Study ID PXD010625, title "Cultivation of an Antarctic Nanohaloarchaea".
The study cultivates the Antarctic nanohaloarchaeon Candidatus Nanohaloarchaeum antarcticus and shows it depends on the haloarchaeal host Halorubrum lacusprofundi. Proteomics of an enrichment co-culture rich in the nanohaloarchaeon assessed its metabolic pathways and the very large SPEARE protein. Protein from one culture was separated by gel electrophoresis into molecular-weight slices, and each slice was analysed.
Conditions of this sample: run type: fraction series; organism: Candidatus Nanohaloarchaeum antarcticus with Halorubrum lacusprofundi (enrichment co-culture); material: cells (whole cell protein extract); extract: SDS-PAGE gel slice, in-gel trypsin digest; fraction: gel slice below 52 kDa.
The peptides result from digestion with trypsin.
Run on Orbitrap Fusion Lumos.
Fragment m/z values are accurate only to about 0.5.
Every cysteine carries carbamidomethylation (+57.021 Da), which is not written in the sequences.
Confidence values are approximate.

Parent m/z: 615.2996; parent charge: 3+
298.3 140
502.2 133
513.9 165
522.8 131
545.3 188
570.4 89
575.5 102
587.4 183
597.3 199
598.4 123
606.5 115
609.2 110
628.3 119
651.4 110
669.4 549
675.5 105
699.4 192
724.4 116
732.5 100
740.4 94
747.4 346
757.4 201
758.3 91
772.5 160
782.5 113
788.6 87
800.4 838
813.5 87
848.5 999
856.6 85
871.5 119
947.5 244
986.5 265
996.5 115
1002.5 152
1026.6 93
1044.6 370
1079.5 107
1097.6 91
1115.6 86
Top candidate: THLMDAMPVTMAQELR
Confidence: very high, 99%
PTMs: none
Formula: C77H130N22O24S3
Calculated mass: 1842.8790 Da
Intensity explained: 56%
Order not fixed by the main ion series: T1-A6, M11-A12, Q13-R16
Ions assigned: y9-18^2 513.9, y9^2 522.8, y4 545.3, b6-18 651.4, b6 669.4, y6 747.4, b7 800.4, y7 848.5, y8 947.5, b9 996.5, y9-18 1026.6, y9 1044.6, b10-18 1079.5, b10 1097.6